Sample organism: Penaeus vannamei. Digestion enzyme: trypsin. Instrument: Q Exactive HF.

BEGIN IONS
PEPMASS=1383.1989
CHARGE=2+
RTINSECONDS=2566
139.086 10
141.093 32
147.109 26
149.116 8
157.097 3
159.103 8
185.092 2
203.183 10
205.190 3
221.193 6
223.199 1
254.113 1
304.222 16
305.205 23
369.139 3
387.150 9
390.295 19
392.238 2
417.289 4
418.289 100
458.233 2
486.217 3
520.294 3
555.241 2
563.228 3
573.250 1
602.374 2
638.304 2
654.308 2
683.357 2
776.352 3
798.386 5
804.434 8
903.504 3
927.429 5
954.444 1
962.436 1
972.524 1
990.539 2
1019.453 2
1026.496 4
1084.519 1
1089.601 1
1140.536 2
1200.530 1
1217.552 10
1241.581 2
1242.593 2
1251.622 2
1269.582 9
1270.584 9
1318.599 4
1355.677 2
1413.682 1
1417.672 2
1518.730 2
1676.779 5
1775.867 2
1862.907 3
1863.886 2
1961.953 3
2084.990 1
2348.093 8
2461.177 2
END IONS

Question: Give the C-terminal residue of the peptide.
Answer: S = serine.

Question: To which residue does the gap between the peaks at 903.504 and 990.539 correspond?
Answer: The peaks are 87.035 apart, matching serine (S) with residue mass 87.032.

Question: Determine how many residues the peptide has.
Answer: It contains 25 residues.

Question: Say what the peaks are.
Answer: {"int. VG": 157.10, "int. PS": 185.09, "int. PSSD": 387.15, "a1": 390.30, "b1": 418.29, "int. PSSDV": 486.22, "y6": 563.23, "int. PSSDVS": 573.25, "b3": 602.37, "y8": 776.35, "b5": 804.43, "b6": 903.50, "y9": 962.44, "b7-H2O": 972.52, "b7": 990.54, "y10": 1019.45, "b8": 1089.60, "y12-NH3": 1200.53, "y12": 1217.55, "b22++": 1251.62, "y13": 1318.60, "y14": 1417.67, "y15": 1518.73, "y17": 1676.78, "y18": 1775.87, "y19": 1862.91, "y20": 1961.95, "y24": 2348.09}

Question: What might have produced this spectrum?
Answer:
#1 [+304.2054]-LPSSDVSVGTTVTPTGWGRPSDSAS, secure, 99%

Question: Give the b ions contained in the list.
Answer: b1, b3, b5, b6, b7, b8 and b22.

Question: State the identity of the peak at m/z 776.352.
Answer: Peak at m/z 776.352, assigned y8: the last 8 residues (GRPSDSAS), charge 1+.

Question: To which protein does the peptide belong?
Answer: Chymotrypsin BI (Q00871), residues 153 to 177 (not unique: other genes encoding it, 1).